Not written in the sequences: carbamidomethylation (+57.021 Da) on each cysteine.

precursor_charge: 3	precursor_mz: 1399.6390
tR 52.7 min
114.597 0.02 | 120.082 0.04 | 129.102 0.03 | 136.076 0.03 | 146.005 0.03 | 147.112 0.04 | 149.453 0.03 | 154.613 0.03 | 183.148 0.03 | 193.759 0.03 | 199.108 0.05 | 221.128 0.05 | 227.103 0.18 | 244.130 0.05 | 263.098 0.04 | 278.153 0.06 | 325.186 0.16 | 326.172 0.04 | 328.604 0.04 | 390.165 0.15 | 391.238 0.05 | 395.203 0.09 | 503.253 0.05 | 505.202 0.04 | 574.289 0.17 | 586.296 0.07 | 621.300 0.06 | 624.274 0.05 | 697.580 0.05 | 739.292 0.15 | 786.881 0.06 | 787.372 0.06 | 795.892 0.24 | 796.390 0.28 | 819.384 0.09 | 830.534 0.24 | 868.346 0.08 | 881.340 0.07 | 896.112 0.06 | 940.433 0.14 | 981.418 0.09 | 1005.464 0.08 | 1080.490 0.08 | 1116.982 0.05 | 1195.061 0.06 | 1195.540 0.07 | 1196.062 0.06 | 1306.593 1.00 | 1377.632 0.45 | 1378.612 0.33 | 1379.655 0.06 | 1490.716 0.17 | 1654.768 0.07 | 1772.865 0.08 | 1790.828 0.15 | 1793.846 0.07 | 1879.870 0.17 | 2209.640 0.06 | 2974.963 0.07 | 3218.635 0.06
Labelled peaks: imm F = 120.082; imm Y = 136.076; TP internal = 199.108; PE internal = 227.103; KD internal = 244.130; b(2) = 263.098; PEV internal = 326.172; PEY internal = 390.165; y(3) = 395.203; PEYL internal = 503.253; PEYLA internal = 574.289; y(5) = 624.274; y(6) = 739.292; y(7) = 868.346; y(16)++ = 940.433; y(8) = 981.418; y(9) = 1080.490; y(11) = 1306.593; y(12) = 1377.632; y(13) = 1490.716; y(32)-H2O++ = 1793.846; y(16) = 1879.870
Call: DFGLCKEGIKDGATMKTFCGTPEYLAPEVLEDNDYGR (fairly confident)
Mods: only the fixed ones; Calculated monoisotopic mass: 4195.9177 Da; Error: -5.4 ppm; Bonds covered: 11 of 36; Precursor neutral mass: 4195.895 Da

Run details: This one is from Homo sapiens. The technique used to fragment the peptides was HCD.